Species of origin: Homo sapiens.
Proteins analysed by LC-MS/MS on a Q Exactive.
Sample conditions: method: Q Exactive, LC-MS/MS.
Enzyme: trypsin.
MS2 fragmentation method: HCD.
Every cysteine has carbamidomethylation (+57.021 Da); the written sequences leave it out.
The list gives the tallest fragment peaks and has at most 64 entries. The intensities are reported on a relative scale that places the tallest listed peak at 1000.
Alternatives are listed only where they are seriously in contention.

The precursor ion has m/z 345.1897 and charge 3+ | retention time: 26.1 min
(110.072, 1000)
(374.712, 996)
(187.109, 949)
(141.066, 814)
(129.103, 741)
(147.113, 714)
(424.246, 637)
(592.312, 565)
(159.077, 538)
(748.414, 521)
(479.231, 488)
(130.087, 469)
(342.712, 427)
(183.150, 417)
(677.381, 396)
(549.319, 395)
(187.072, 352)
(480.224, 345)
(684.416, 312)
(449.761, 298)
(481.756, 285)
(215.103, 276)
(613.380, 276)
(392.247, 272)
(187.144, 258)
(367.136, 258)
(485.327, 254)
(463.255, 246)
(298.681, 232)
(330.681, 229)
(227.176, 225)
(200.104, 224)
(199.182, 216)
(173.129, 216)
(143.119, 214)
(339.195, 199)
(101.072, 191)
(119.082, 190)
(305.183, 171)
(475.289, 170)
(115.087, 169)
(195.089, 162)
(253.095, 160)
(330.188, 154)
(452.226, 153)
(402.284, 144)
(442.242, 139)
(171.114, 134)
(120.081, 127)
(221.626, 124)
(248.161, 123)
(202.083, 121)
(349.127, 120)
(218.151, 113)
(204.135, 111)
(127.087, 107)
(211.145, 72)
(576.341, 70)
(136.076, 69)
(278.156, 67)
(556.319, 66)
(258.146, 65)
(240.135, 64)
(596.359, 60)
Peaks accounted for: {"y1+": 147.11, "y3+": 402.28, "y4+": 549.32, "y5+": 677.38, "y5++": 339.20, "y6+": 748.41, "y6++": 374.71, "y7++": 424.25, "y8++": 481.76, "b2+": 187.07, "y1-H2O+": 129.10, "y1-NH3+": 130.09, "y5-CH4SO+": 613.38, "y5-NH3++": 330.68, "y6-CH4SO+": 684.42, "y6-CH4SO++": 342.71, "y7-CH4SO++": 392.25, "y8-CH4SO++": 449.76, "a2+": 159.08, "a3+": 258.15, "immonium Q": 101.07}
Candidate: ADVAQM[Oxidation]VRK 0.99
Mods: oxidation on M6
Calculated monoisotopic mass: 1032.5386 Da
Precursor error: +8.4 ppm
Organism: Homo sapiens
Measured neutral mass: 1032.547 Da